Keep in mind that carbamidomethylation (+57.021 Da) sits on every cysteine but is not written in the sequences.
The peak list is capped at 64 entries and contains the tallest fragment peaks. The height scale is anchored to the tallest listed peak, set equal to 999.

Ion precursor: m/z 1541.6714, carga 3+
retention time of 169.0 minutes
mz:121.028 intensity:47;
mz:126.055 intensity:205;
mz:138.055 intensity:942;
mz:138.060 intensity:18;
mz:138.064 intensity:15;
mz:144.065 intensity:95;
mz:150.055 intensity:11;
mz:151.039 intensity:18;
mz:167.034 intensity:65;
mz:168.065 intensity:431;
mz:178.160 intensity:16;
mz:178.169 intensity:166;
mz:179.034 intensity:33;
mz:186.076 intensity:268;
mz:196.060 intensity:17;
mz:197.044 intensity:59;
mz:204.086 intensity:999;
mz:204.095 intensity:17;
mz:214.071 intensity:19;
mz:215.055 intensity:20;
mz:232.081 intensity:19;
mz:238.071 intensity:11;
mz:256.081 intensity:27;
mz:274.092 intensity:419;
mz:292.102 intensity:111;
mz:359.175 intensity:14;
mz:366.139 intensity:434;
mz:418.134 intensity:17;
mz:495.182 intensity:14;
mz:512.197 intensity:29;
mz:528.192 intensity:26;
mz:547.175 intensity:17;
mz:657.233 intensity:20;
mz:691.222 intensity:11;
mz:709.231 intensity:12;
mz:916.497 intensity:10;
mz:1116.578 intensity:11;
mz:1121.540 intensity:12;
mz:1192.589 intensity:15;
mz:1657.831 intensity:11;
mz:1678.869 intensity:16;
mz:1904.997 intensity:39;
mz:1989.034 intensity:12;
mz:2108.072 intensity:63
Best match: LMNAPLYLAEWQNITK carrying about 2718 Da of N-glycan of unsettled composition
How sure: very likely, 90%
Other contenders: -
Ion assignments: 138.06 -> oxonium HexNAc fragment, 144.07 -> oxonium HexNAc fragment, 168.07 -> oxonium HexNAc-2H2O, 186.08 -> oxonium HexNAc-H2O, 204.09 -> oxonium HexNAc, 359.18 -> b3+, 366.14 -> oxonium HexHexNAc, 528.19 -> oxonium Hex2HexNAc, 916.50 -> b8+, 1116.58 -> b10+, 1657.83 -> b14+, 1905.00 -> Y0+, 2108.07 -> Y1+

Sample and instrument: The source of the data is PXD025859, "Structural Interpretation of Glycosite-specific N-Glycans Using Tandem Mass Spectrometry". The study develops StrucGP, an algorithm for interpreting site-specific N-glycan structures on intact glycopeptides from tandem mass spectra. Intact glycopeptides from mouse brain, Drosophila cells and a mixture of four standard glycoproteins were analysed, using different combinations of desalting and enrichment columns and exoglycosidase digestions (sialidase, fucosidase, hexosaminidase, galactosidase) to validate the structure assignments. Cleaved with trypsin. Fragmentation by HCD; spectra measured on Orbitrap Fusion Lumos.